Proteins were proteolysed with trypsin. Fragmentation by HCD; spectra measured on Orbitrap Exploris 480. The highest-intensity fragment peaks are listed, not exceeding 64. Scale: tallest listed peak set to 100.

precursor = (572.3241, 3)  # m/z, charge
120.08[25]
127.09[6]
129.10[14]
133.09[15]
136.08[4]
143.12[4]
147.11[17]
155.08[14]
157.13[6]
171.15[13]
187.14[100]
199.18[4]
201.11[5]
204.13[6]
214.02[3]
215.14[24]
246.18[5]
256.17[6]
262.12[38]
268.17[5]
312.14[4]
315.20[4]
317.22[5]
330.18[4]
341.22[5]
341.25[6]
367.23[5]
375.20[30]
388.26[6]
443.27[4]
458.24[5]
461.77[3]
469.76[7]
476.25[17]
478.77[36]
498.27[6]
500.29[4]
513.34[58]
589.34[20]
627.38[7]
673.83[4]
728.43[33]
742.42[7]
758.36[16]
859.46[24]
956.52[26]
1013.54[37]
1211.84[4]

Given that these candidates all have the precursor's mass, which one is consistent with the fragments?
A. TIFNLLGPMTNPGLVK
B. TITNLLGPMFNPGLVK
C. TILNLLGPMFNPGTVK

A; TIFNLLGPMTNPGLVK. b and y ion matches: 11 for A, 5 for B and 3 for C.

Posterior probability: 99%
Peak labels: y1+ = 147.11, y2+ = 246.18, y5+ = 513.34, y6+ = 627.38, y7+ = 728.43, y9+ = 956.52, y9++ = 478.77, y10+ = 1013.54, b2+ = 215.14, b4+ = 476.25, b5+ = 589.34, y1-H2O+ = 129.10, y3-H2O+ = 341.25, y9-H2O++ = 469.76, y10-H2O++ = 498.27, b4-H2O+ = 458.24, b7-NH3+ = 742.42, a2+ = 187.14, internal GP-CO = 127.09, internal GP = 155.08, internal FN = 262.12, internal LGP = 268.17, internal NLL = 341.22, internal PGLV = 367.23, internal IFN = 375.20, immonium F = 120.08